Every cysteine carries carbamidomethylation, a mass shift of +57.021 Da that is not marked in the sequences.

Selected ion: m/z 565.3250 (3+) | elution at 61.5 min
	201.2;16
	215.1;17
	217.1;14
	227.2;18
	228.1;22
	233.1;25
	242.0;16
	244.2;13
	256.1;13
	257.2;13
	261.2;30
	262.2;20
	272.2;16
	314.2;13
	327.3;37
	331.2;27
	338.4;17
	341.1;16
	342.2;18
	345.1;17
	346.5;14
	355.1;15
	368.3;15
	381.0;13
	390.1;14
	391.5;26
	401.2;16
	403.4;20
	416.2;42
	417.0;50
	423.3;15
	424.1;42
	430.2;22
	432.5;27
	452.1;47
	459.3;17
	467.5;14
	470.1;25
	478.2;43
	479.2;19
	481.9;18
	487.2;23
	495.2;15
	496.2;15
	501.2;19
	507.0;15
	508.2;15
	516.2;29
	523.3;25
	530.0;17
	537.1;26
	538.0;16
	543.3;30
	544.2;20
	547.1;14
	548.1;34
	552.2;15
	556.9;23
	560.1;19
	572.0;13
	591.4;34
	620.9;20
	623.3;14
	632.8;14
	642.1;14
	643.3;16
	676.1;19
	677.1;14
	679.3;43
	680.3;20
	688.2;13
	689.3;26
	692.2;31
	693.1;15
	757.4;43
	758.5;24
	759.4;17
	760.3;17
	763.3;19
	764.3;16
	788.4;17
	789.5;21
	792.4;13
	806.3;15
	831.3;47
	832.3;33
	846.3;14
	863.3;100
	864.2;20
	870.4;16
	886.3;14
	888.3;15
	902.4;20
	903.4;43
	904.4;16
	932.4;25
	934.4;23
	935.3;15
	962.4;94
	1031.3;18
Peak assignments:
y7(2+)	416.2
b5	424.1
b10(2+)	432.5
y8(2+)	452.1
y9(2+)	508.2
b6	523.3
b8	679.3
b8 M+1	680.3
b9	792.4
y7	831.3
b10	863.3
b10 M+1	864.2
y8	902.4
Best hit: VPAGVVVGLAPLDDMLK (prob. 0.99)
Modified residues: none
Calculated monoisotopic mass: 1692.9484 Da

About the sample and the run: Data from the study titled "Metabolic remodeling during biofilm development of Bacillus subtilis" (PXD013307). The specimen is from Bacillus subtilis subsp. subtilis NCIB 3610 = ATCC 6051 = DSM 10. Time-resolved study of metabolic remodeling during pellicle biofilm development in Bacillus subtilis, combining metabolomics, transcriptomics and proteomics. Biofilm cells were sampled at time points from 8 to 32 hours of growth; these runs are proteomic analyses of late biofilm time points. Sample details: strain: NCIB 3610; material: pellicle biofilm cells; time: 28 h. Digestion protease: trypsin. How were the ions fragmented? By HCD. Fragment tolerance: 0.5 m/z.